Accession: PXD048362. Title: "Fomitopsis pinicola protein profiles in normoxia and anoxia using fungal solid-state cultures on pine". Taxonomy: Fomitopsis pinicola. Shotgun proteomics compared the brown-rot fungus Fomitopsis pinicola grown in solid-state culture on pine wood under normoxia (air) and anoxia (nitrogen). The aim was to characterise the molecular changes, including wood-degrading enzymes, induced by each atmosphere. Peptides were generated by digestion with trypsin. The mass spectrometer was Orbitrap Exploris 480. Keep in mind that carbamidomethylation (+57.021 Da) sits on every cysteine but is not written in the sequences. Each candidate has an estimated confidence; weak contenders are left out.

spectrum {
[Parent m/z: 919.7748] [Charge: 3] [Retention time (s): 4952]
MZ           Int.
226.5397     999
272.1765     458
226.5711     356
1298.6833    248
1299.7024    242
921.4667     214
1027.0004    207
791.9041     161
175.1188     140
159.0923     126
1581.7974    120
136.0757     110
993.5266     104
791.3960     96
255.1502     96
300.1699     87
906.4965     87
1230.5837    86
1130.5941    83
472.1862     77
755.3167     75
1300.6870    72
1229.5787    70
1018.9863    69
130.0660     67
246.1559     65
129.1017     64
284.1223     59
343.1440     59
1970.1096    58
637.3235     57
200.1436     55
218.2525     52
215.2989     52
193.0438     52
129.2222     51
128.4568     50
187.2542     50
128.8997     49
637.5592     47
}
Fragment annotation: 175.1188 -> y1 +R; 637.3235 -> y5; 906.4965 -> y8 +GLV; 993.5266 -> y9 +S; 1130.5941 -> y10 +H; 1298.6833 -> y12 +PA; 1581.7974 -> y15 +PAD; 791.3960 -> y15++; 1027.0004 -> y19++; 1229.5787 -> y23++; 300.1699 -> b2 +WI; 272.1765 -> a2; 284.1223 -> internal PAD; 343.1440 -> internal NPM; 472.1862 -> internal PMNE; 136.0757 -> Y immonium; 159.0923 -> W immonium; 791.9041 -> y15++ 13C
Best match: WIAGYNPMNEPADPAHSGLVALYDR
How sure: highly likely
Modified residues: none | Precursor mass error: +0.3 ppm | Cleavages seen: 9 of 24 | Observed mass: 2756.303 Da